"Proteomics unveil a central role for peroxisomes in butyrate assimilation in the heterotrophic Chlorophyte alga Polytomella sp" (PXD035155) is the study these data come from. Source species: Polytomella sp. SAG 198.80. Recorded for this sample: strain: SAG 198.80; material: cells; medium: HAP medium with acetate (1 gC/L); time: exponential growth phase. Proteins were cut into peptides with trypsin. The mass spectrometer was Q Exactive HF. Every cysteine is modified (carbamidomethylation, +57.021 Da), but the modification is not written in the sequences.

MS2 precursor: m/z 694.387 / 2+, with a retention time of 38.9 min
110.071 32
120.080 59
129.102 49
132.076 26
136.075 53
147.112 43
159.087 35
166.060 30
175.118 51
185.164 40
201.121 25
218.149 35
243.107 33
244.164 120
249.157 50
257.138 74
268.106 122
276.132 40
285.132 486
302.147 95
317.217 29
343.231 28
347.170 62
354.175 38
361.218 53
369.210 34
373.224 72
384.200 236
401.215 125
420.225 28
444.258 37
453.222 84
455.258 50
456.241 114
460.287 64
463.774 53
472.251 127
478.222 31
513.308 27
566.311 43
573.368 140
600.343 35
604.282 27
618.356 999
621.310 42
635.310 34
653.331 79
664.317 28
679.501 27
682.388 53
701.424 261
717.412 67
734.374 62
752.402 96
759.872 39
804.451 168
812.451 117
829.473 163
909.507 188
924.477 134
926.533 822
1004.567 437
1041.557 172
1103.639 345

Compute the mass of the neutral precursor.
The m/z less the proton mass (1.00728), all multiplied by 2, is 1386.759 Da.

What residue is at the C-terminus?
Lysine [K].

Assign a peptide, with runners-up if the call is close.
FHVSISVPGFVAK, probability 0.99

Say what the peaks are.
147.11	y1
218.15	y2
317.22	y3
618.36	y6
804.45	y8
1004.57	y10
1103.64	y11
285.13	b2
384.20	b3
129.10	y1-H2O
201.12	y2-NH3
453.22	b4-H2O
653.33	b6-H2O
752.40	b7-H2O
257.14	a2
302.15	int(PGF)
401.22	int(VPGF)
472.25	int(PGFVA)
110.07	immonium H
120.08	immonium F